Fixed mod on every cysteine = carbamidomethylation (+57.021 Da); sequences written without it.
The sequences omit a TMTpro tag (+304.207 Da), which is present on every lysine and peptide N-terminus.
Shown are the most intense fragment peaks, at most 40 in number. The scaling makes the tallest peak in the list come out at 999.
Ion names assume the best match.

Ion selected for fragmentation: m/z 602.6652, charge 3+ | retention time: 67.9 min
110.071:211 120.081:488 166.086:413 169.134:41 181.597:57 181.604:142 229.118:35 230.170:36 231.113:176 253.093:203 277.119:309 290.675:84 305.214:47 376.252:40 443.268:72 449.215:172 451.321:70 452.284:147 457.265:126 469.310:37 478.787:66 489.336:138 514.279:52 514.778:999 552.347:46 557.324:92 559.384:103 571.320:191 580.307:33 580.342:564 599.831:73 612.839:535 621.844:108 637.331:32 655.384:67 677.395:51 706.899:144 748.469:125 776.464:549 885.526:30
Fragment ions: y(1) 166.086 | b(1) 452.284 | b(2) 580.342 | b(3) 677.395 | b(4) 776.464 | b(5) 2+ 457.265 | b(6) 2+ 514.778 | b(7) 2+ 571.320 | b(8) 2+ 621.844 | b(10) 2+ 706.899 | y(2)-H2O 277.119 | b(8)-H2O 2+ 612.839 | a(2) 552.347 | a(4) 748.469 | internal DL 229.118 | internal HD 253.093 | internal PVHD 449.215 | imm H 110.071 | imm F 120.081 | tag ion 305.214
Candidate sequences: {"FQPVHDLTIGVEF": "near certain, 99%"}
PTMs: only the fixed ones | Chemical formula: C79[13C]7H129N17[15N]2O23 | Error: +3.0 ppm | Share of listed intensity explained: 79% | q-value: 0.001 | Precursor neutral mass: 1804.974 Da

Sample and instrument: The sample is from Mus musculus. Conditions of this sample: multiplex: pooled TMTpro-16plex channels of mixed experimental conditions. The digestion used trypsin. Instrument = Orbitrap Eclipse; fragmentation = HCD.